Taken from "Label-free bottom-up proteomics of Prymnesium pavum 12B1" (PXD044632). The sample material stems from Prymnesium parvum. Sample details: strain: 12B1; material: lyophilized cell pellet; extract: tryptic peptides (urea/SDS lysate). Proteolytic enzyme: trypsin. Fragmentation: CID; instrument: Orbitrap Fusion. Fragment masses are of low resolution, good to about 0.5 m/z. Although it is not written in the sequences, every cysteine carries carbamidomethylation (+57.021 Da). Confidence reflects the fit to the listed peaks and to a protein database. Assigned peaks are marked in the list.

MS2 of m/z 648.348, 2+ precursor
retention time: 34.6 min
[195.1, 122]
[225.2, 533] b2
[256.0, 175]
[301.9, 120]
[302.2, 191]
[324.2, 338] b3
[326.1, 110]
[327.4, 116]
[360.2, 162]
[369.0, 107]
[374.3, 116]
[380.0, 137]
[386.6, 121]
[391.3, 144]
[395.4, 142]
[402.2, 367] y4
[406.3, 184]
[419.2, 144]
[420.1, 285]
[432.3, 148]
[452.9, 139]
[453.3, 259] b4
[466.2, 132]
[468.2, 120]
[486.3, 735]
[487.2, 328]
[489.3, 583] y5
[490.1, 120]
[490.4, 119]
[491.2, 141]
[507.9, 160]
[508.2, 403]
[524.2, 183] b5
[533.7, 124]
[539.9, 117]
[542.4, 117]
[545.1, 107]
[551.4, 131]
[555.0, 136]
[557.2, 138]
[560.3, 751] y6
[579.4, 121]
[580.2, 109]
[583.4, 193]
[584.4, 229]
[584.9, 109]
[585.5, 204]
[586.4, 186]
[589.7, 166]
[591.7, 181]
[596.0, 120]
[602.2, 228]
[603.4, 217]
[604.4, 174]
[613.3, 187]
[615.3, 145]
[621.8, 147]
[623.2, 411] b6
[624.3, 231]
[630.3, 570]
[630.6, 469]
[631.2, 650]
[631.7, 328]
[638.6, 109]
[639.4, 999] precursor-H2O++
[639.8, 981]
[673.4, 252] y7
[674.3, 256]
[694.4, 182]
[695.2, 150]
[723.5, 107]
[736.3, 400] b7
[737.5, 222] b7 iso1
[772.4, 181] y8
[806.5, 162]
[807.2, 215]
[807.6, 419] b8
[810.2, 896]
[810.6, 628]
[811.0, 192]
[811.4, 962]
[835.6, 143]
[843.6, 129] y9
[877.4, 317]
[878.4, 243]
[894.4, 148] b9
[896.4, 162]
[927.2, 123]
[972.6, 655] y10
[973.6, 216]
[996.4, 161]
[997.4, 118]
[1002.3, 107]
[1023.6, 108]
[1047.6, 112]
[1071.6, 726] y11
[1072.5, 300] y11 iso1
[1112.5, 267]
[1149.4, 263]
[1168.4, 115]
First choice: SHVEAVLASPGTK
How sure: firm
Next best: -
Calculated monoisotopic mass: 1294.6881 Da
Share of listed intensity explained: 30%
Backbone bonds with an ion: 8 of 12
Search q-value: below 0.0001
Protein: SecA DEAD-like N-terminal domain-containing protein (AB1Y20_003044, A0AB34J9Q0)
Species: Prymnesium parvum
Measured neutral mass: 1294.681 Da
Order taken from the database: S1-H2, P10-K13